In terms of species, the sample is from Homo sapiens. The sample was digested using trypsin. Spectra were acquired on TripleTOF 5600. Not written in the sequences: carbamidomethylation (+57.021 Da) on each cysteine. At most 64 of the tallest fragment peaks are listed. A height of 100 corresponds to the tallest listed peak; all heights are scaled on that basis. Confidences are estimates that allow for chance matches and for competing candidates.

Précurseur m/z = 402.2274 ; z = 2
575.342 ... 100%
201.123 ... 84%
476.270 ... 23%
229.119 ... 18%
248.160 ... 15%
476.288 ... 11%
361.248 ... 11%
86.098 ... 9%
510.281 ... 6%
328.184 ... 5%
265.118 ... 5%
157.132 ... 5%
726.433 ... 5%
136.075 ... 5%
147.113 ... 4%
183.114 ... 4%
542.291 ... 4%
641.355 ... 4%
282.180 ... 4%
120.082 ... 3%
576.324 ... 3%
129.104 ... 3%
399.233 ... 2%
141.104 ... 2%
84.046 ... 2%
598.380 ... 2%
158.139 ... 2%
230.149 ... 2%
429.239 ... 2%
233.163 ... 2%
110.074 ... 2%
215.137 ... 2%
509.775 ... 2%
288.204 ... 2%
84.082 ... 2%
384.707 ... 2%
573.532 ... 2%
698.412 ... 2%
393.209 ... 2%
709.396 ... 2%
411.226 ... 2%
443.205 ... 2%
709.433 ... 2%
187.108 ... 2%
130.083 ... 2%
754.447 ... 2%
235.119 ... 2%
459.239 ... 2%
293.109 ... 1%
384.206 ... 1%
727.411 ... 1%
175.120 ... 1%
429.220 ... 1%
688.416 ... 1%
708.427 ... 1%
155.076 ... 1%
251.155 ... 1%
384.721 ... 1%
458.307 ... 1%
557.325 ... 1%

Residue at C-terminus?
K (lysine).

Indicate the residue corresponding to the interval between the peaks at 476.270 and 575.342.
That is a gap of 99.072, so it matches valine (V) (residue mass 99.068).

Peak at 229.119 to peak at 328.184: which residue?
The interval measures 99.065 and matches valine (V), residue mass 99.068.

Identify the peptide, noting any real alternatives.
DLVDITK
How sure: 99%

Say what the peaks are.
[(575.342, "y5"), (201.123, "a2"), (476.270, "y4"), (229.119, "b2"), (248.160, "y2"), (361.248, "y3"), (86.098, "imm L/I"), (328.184, "b3"), (147.113, "y1"), (230.149, "y2-H2O"), (215.137, "IT internal"), (459.239, "y4-NH3"), (688.416, "y6"), (557.325, "y5-H2O")]

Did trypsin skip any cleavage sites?
None.

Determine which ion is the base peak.
The signal at m/z 575.342 corresponds to y5, namely the last 5 residues (VDITK), charge 1+.